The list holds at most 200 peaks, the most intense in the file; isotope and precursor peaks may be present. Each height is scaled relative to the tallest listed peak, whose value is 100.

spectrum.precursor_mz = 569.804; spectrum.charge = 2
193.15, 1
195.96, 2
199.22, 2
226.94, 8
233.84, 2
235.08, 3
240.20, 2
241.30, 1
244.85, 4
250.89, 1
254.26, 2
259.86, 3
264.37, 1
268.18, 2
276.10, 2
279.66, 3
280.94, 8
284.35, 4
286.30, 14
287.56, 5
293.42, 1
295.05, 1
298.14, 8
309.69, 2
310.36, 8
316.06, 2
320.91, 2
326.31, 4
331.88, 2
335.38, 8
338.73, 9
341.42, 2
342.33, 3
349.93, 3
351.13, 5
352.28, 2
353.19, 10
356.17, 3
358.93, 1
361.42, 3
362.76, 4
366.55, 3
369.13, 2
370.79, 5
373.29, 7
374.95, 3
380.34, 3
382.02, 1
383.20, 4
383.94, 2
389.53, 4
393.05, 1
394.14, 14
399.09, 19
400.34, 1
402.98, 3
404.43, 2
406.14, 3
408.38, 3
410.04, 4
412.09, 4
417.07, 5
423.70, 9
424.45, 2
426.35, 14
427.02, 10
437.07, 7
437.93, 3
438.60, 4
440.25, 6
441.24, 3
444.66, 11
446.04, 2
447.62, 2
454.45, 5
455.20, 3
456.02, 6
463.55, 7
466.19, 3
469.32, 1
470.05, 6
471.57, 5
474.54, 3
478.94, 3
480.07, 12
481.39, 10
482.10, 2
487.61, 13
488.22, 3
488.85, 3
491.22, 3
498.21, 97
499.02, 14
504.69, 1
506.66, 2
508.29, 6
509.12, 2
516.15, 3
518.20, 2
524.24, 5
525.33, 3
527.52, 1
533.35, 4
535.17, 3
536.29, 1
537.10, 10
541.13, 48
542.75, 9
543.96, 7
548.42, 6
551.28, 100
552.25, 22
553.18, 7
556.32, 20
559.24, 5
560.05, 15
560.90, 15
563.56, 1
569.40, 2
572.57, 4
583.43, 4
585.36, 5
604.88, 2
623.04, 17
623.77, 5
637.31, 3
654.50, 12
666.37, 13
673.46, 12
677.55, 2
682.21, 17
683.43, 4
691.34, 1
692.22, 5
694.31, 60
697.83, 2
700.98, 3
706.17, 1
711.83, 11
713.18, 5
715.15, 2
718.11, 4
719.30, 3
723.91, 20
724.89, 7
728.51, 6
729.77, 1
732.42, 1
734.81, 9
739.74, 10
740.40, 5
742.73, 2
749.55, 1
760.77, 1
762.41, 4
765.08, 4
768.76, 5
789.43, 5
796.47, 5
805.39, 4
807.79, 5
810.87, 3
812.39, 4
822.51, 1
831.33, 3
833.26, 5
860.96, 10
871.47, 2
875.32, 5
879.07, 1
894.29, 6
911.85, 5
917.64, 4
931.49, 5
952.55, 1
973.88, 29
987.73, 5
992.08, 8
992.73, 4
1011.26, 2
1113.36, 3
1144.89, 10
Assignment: EDSLASYILK
Certainty: 80%
Alternatives: EDSLASYLLK (15%)
Neutral mass: 1137.593 Da
Matched peaks for the first candidate: 226.94 = b2-H2O | 373.29 = y3 | 427.02 = b4-H2O | 498.21 = b5-H2O | 499.02 = b5-H2O isotope | 516.15 = b5 | 560.90 = parent-H2O^2+ | 694.31 = y6

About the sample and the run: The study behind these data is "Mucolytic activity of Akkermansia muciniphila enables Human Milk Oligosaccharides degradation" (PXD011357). The sample was prepared from Akkermansia muciniphila ATCC BAA-835. The sample: strain: Muc T (ATCC BAA-835); material: cells; genotype: wild type; medium: basal medium with 0.5% purified mucin; time: 15 h. Digestion was done with trypsin. Instrument: LTQ Orbitrap; fragmentation: CID. Expect fragment mass errors of up to 0.5 m/z.